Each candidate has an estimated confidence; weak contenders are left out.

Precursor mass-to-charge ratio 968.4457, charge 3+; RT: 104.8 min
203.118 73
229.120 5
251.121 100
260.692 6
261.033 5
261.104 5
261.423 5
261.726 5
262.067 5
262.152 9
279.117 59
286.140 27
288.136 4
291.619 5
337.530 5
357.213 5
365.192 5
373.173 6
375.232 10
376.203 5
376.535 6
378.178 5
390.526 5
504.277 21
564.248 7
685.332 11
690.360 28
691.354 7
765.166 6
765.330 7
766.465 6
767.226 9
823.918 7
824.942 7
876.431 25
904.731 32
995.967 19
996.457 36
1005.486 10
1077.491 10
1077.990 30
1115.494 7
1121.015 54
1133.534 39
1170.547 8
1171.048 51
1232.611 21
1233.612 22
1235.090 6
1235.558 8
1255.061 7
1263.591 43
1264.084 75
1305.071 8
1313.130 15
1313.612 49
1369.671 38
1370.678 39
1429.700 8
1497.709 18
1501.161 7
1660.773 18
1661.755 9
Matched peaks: 262.152 is y(2) +SR | 375.232 is y(3) +L | 504.277 is y(4) +E | 690.360 is y(5) +W | 876.431 is y(6) +W | 1005.486 is y(7) +E | 1133.534 is y(8) +Q | 1232.611 is y(9) +V | 1369.671 is y(10) +H | 685.332 is y(10)^2+ | 1497.709 is y(11) +Q | 1660.773 is y(12) +Y | 995.967 is y(15)^2+ +GSW | 1077.491 is y(16)^2+ +Y | 1121.015 is y(17)^2+ +S | 1170.547 is y(18)^2+ +V | 1235.090 is y(19)^2+ +E | 1263.591 is y(20)^2+ +G | 1313.130 is y(21)^2+ +V | 279.117 is b(2) +FM | 378.178 is b(3) +V | 564.248 is b(5) +GE | 1255.061 is y(20)-NH3^2+ | 261.104 is b(2)-H2O | 251.121 is a(2) | 229.120 is EV internal | 286.140 is VGE internal | 288.136 is MVG internal | 365.192 is QHV internal | 373.173 is GEVS internal | 1233.612 is y(9) isotope | 1264.084 is y(20)^2+ isotope | 1370.678 is y(10) isotope
Interpretation: FMVGEVSYGSWYQHVQEWWELSR (confidence 99%)
Formula: C136H183N33O37S | Calculated mass: 2902.3173 Da | Precursor error: -0.7 ppm | Cleavages seen: 18 of 22 | From protein: Sulfotransferase 1A1 (SULT1A1, P50225) | Taxon: Homo sapiens | Order not shown by the fragments: F1-M2, G9-W11, S22-R23

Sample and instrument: This sample is of Homo sapiens origin. Sample conditions: material: cells; genotype: wild type EGFR; treatment: EGF; extract: EGFR immunoprecipitate; method: AP-MS, Q Exactive. Protein digestion was performed with trypsin. Dissociation method: HCD.